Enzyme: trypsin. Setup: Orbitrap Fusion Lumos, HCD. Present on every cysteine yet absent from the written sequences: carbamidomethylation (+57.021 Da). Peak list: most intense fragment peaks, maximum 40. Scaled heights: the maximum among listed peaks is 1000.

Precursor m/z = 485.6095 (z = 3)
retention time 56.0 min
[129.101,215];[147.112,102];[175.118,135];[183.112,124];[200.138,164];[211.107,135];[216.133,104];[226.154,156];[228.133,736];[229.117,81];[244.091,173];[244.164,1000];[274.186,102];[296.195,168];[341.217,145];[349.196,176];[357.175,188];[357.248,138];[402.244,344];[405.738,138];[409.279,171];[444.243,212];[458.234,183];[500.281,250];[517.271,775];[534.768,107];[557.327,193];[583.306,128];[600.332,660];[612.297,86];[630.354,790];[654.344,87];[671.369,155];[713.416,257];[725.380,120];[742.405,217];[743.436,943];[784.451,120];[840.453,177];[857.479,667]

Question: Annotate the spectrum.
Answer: 147.11 y1 +K, 244.16 y2 +P, 357.25 y3 +L, 600.33 y5 +NE, 713.42 y6 +L, 784.45 y7 +A, 216.13 b2 +SK, 444.24 b4 +LD, 557.33 b5 +L, 671.37 b6 +N, 742.41 b7 +A, 129.10 y1-H2O, 226.15 y2-H2O, 583.31 y5-NH3, 654.34 b6-NH3, 725.38 b7-NH3, 357.18 internal-LNE

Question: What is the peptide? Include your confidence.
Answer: SKLDLNALNELPK
Probability: 99%